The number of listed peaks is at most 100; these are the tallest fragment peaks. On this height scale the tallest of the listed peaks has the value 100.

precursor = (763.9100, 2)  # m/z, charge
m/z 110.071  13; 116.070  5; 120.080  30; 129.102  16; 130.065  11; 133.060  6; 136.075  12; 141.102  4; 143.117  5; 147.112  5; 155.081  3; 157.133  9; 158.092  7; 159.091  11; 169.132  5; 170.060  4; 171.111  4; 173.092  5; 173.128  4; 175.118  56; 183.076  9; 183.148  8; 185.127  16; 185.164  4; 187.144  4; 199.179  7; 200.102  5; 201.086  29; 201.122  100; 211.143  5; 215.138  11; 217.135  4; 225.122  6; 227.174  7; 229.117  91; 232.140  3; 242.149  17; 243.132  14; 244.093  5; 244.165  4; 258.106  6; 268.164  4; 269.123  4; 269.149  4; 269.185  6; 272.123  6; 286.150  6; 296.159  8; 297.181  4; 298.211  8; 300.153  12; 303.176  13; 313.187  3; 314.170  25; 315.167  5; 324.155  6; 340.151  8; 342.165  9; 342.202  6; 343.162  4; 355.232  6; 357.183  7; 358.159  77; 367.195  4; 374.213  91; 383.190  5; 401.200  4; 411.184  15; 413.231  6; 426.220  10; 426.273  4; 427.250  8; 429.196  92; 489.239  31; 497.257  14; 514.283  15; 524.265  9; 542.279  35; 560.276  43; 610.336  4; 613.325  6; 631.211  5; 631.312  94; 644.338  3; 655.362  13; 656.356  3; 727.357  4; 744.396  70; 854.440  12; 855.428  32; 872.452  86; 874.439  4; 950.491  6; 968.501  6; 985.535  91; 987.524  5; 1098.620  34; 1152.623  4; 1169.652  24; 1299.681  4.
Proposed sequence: DLEALLQLAADAQR (confidence 99%)
Mods: none; Molecular formula: C65H111N19O23; Intensity explained: 80%; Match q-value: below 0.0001; Taxon: Nitrospira moscoviensis; Precursor neutral mass: 1525.805 Da
Matched peaks:
m/z 201.12: a2+
m/z 631.31: y6+
m/z 429.20: b4+
m/z 229.12: b2+
m/z 374.21: y3+
m/z 985.54: y9+
m/z 872.45: y8+
m/z 358.16: b3+
m/z 744.40: y7+
m/z 175.12: y1+
m/z 560.28: y5+
m/z 542.28: b5+
m/z 1098.62: y10+
m/z 855.43: y8-NH3+
m/z 489.24: y4+
m/z 201.09: EA internal
m/z 314.17: LEA internal
m/z 1169.65: y11+
m/z 242.15: LQ internal
m/z 185.13: AL internal
m/z 411.18: b4-H2O+
m/z 514.28: a5+
m/z 243.13: LE internal
m/z 303.18: y2+
m/z 655.36: b6+
m/z 854.44: y8-H2O+
m/z 215.14: LE-CO internal
m/z 524.27: b5-H2O+
m/z 183.08: EA-H2O internal
m/z 157.13: AL-CO internal
m/z 340.15: b3-H2O+
m/z 298.21: ALL internal
m/z 296.16: LEA-H2O internal
m/z 427.25: LEAL internal
m/z 199.18: LL-CO internal
m/z 357.18: y3-NH3+
m/z 227.17: LL internal
m/z 158.09: y1-NH3+
m/z 286.15: y2-NH3+
m/z 258.11: AAD internal
m/z 355.23: LLQ internal
m/z 225.12: LE-H2O internal
m/z 173.09: EA-CO internal
m/z 200.10: AQ internal
m/z 1152.62: y11-NH3+
m/z 401.20: a4+
m/z 313.19: QLA internal

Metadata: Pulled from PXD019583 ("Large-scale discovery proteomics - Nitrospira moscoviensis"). This one is from Nitrospira moscoviensis. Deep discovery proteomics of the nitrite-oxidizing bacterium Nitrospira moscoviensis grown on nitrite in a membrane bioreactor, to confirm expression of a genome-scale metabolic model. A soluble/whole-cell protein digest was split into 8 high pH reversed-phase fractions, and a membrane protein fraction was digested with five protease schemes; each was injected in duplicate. The enzyme used for digestion was trypsin. For these measurements the instrument was Q Exactive.